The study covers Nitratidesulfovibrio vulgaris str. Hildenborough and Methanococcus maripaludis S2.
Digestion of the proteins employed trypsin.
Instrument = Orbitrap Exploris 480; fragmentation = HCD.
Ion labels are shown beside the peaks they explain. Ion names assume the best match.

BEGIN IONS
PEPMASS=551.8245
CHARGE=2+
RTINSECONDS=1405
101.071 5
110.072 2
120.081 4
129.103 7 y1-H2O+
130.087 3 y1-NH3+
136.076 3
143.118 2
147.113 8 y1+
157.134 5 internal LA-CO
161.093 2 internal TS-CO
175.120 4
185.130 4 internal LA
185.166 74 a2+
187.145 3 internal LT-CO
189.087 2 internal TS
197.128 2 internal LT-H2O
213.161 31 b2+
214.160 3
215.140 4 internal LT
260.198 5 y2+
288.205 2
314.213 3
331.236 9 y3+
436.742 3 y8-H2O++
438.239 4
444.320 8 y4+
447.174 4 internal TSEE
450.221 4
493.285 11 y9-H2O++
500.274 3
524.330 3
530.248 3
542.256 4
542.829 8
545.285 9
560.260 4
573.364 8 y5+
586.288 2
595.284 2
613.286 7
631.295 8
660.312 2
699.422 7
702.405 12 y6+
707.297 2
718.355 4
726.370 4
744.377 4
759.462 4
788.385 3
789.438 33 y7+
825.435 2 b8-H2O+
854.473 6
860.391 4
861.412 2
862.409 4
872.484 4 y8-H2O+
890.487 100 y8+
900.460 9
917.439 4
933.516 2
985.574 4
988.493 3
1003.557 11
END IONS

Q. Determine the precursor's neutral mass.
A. 1101.634 Da, i.e. (m/z − 1.00728) × 2.

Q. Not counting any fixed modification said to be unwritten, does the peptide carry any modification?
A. No, none.

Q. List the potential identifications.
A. VLTSEELALK (99%)

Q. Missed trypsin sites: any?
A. The peptide contains none.